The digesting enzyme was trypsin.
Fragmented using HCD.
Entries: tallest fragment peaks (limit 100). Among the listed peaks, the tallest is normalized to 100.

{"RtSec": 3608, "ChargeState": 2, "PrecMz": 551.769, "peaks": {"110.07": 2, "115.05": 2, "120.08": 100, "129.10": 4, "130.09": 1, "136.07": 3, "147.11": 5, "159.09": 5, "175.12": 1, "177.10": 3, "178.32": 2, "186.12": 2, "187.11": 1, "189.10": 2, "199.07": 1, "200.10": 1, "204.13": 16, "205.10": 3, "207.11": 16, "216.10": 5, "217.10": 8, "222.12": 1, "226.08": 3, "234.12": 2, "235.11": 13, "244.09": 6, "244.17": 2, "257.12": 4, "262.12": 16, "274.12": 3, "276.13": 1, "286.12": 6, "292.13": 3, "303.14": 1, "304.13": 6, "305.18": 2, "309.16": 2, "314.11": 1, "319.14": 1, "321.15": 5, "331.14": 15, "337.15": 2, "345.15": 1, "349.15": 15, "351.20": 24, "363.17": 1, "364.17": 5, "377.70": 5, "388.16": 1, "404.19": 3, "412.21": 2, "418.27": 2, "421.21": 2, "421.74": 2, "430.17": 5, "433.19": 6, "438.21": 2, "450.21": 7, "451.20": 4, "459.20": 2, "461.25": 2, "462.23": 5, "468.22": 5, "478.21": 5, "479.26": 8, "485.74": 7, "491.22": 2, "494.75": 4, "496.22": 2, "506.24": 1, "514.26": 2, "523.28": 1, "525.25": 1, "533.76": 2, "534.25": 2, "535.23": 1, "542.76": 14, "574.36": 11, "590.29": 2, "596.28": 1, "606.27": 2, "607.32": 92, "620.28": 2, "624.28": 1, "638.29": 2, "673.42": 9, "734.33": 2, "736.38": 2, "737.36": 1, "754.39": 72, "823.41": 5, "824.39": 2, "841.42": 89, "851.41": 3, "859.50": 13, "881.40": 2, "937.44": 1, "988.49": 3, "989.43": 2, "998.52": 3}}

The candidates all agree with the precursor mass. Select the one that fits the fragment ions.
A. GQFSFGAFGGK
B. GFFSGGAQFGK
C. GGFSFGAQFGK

C fits best.

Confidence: almost certain, 99%
Peak labels: {"y1": 147.11, "y2": 204.13, "y3": 351.20, "y4": 479.26, "y6": 607.32, "y7": 754.39, "y7^2": 377.70, "y8": 841.42, "y8^2": 421.21, "y9": 988.49, "y9^2": 494.75, "b2": 115.05, "b3": 262.12, "b4": 349.15, "b5": 496.22, "b7": 624.28, "y1-H2O": 129.10, "y1-NH3": 130.09, "y2-H2O": 186.12, "y2-NH3": 187.11, "y4-H2O": 461.25, "y4-NH3": 462.23, "y6-NH3": 590.29, "y7-NH3": 737.36, "y8-H2O": 823.41, "y8-NH3": 824.39, "y8-H2O^2": 412.21, "y9-H2O^2": 485.74, "y10-H2O^2": 514.26, "b4-H2O": 331.14, "b5-H2O": 478.21, "b6-H2O": 535.23, "b7-H2O": 606.27, "b8-H2O": 734.33, "a3": 234.12, "a4": 321.15, "a5": 468.22, "a7": 596.28, "parent-H2O^2": 542.76, "internal GF-CO": 177.10, "internal AQ": 200.10, "internal GF": 205.10, "internal FS-CO": 207.11, "internal FS-H2O": 217.10, "internal FS": 235.11, "internal GAQ": 257.12, "internal GFS-H2O": 274.12, "internal QF": 276.13, "internal GFS": 292.13, "internal FGAQ": 404.19, "F immonium": 120.08}
Likely also present: NEWVGVLTGK, 2+, precursor 551.80. Ions: b2 244.09, y3 305.18, y4 418.27, b3 430.17, y6 574.36, y7 673.42, y8 859.50